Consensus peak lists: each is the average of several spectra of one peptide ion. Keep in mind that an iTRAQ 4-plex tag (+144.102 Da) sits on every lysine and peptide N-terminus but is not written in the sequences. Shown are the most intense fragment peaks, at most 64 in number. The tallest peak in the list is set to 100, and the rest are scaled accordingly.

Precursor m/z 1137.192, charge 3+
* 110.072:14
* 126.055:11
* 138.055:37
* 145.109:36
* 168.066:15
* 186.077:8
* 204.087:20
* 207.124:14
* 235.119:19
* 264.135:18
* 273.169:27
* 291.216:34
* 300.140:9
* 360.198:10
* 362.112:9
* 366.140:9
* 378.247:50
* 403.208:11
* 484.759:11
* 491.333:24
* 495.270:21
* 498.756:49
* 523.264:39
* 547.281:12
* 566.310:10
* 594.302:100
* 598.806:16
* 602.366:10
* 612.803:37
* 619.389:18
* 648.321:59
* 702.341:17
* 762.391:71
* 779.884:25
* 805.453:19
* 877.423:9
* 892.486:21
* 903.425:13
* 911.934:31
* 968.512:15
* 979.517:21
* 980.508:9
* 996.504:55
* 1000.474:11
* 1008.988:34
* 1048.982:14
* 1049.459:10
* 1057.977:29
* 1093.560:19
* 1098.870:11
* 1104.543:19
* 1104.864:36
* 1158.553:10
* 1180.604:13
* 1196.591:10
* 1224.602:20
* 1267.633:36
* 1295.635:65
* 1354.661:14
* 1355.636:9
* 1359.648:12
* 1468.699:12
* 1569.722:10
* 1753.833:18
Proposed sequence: QSYAPAPHPMAPPS(+79.97)PSTNSSSNSSGEQLSK
How sure: 0.99
Intensity explained: 82% | Cleavages seen: 20 of 29 | From protein: RNA-binding motif, single-stranded-interacting protein 3 (Rbms3, Q8BWL5) | Protein positions: 26-55 | Order not shown by the fragments: P5-A6, P7-H8, P12-T17, S21-N22, G25-E26
Interpreted peaks: immonium H (110.072), intact tag (145.109), internal PH-CO (207.124), internal PH (235.119), b1 (273.169), y1 (291.216), internal PMA (300.140), b2 (360.198), internal PPS(+79.97) (362.112), y2 (378.247), internal PAPH (403.208), y3 (491.333), a3 (495.270), b8^2 (498.756), b3 (523.264), b9^2 (547.281), a4 (566.310), b4 (594.302), y4-NH3 (602.366), b10^2 (612.803), y4 (619.389), b11^2 (648.321), b6 (762.391), b14-H3PO4^2 (779.884), y6 (805.453), y7 (892.486), a8 (968.512), y8 (979.517), y8 M+1 (980.508), b8 (996.504), y19-H3PO4^2 (1008.988), y19-H2O^2 (1048.982), y19-NH3^2 (1049.459), y19^2 (1057.977), b9 (1093.560), parent-H3PO4^3 (1104.543), parent-H3PO4^3 M+1 (1104.864), y22-H3PO4^2 (1158.553), y10 (1180.604), a10 (1196.591), b10 (1224.602), y11 (1267.633), b11 (1295.635), y12 (1354.661), y26-H3PO4^2 (1359.648), y13 (1468.699)

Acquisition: Derived from Mus musculus. Fragmentation = HCD.